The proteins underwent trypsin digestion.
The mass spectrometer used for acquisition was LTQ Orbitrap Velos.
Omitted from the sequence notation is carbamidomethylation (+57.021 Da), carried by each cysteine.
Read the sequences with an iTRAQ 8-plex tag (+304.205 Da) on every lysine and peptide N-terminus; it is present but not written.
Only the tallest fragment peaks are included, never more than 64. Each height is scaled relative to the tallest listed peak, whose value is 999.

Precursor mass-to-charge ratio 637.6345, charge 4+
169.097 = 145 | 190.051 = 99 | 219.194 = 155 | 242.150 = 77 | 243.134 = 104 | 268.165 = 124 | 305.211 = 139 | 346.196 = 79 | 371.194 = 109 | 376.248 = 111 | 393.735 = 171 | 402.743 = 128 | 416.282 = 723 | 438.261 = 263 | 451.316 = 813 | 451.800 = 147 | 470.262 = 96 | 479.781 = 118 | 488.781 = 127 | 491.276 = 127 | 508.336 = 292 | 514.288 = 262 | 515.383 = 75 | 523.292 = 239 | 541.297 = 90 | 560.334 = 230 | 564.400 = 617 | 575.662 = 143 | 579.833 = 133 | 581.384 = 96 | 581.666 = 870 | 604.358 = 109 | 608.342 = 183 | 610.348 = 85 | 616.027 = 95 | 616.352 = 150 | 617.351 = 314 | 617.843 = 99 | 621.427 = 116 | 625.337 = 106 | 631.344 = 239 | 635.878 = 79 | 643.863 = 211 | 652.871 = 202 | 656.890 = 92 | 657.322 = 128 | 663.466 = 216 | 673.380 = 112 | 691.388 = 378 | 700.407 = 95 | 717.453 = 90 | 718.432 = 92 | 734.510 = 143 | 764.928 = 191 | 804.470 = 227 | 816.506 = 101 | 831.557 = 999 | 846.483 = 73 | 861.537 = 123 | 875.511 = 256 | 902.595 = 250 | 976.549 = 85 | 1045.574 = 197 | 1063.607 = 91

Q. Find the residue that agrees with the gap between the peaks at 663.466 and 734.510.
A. The gap equals 71.044 and corresponds to alanine (A), which has a residue mass of 71.037.

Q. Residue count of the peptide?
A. Residues: 20.

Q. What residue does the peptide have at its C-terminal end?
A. Residue: lysine (K).

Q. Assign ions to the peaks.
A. y1 (451.316) | y2 (564.400) | y3 (663.466) | y4 (734.510) | y5 (831.557) | y5++ (416.282) | y6 (902.595) | y6++ (451.800) | b1 (376.248) | b3 (604.358) | b4 (691.388) | b5 (804.470) | b6 (875.511) | b7 (976.549) | b4-H2O (673.380) | b8-H2O (1045.574) | int. AP (169.097) | int. LGA (242.150) | int. LE (243.134) | int. VAP (268.165) | int. GALE (371.194) | whole tag (305.211)

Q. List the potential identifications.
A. AIDSIATSLGALEVAPAVLK, probability 0.99

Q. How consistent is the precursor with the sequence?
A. Theoretical m/z = 637.6359, thus error = -2.2 ppm.